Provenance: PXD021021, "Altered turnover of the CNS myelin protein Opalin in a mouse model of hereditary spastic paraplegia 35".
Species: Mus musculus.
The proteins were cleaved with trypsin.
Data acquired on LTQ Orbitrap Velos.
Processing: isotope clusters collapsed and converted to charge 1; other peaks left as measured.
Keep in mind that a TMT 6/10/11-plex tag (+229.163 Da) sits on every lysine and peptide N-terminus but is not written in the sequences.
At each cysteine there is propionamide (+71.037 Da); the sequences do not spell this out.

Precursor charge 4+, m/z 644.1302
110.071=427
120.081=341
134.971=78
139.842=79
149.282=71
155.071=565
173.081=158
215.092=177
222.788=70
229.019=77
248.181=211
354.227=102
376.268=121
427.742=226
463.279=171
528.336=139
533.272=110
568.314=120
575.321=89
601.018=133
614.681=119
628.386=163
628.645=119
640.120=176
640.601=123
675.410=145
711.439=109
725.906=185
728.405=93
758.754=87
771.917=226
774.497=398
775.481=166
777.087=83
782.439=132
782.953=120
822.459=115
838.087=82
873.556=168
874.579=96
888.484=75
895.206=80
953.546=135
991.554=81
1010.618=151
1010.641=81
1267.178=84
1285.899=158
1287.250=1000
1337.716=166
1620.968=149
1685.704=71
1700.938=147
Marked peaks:
110.07	imm H
354.23	b5++
427.74	b6++
568.31	b9-NH3++
711.44	y11++
725.91	b12++
774.50	y5
775.48	y12++
782.44	b13++
873.56	y6
953.55	b7
1010.62	y7
1287.25	p++
1337.72	b11
1620.97	y13
1700.94	b14
Peptide call: ILHGGM(ox)VAQQGLLHVGDIIK
ID confidence: confident, 99%
Modified residues: oxidation on M6
Elemental formula: C110[13C]8H199N29[15N]2O30S
Error: -0.5 ppm
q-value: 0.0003
Protein match: MAGUK p55 subfamily member 2 (Mpp2, Q9WV34)
Location: 167-186
Taxon: Mus musculus